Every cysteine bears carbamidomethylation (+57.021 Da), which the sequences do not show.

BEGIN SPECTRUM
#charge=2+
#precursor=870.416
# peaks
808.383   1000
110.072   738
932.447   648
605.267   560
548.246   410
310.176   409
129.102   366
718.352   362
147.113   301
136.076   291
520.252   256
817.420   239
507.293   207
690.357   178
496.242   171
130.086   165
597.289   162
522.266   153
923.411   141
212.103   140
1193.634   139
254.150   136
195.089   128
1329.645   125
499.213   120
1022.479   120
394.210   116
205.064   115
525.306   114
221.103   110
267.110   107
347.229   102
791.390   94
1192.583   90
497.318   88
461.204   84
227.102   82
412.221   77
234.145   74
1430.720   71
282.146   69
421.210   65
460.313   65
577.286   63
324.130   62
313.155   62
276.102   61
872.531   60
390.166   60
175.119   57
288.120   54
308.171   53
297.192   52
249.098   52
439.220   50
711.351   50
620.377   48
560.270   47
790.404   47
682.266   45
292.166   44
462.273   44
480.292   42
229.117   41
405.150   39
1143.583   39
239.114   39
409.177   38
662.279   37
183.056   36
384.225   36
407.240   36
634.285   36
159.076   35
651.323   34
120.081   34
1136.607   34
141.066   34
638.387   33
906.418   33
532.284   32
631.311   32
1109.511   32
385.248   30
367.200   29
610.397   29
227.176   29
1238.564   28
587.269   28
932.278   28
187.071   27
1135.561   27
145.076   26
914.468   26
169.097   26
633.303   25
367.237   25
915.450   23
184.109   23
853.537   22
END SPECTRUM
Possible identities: {"[Gln->pyro-Glu]-QAVEHGIVDPNTGEYK": "firm, 99%"}
Modifications: cyclisation to pyroglutamate on the N-terminus | Monoisotopic mass: 1738.8162 Da | Matched intensity: 71% | Cleavages seen: 12 of 15 | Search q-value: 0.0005 | Measured neutral mass: 1738.817 Da | Order taken from the database: Q1-V3, P10-N11
Explained peaks:
* 110.072 = imm H
* 129.102 = y1-H2O
* 130.086 = y1-NH3
* 136.076 = imm Y
* 141.066 = int TG-H2O
* 147.113 = y1
* 159.076 = int TG
* 184.109 = int PN-CO
* 187.071 = int GE
* 195.089 = int HG
* 212.103 = int PN
* 229.117 = int VE
* 239.114 = int EH-CO
* 249.098 = int EH-H2O
* 254.150 = a3
* 267.110 = int EH
* 282.146 = b3
* 288.120 = int TGE
* 292.166 = y2-H2O
* 308.171 = int HGI
* 310.176 = y2
* 324.130 = int EHG
* 407.240 = int HGIV
* 421.210 = y3-H2O
* 439.220 = y3
* 496.242 = y4
* 499.213 = int PNTGE
* 520.252 = a5
* 548.246 = b5
* 597.289 = y5
* 605.267 = b6
* 662.279 = int PNTGEY
* 690.357 = a7
* 718.352 = b7
* 808.383 = y7
* 817.420 = b8
* 923.411 = y8
* 932.447 = b9
* 1022.479 = y9
* 1135.561 = y10
* 1192.583 = y11
* 1329.645 = y12

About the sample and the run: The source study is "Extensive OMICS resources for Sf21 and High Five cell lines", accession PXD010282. Organisms in this study: Spodoptera frugiperda and Trichoplusia ni. The sample was digested using trypsin. Multiply charged fragments may be listed at their singly charged m/z, since the data were charge-deconvoluted.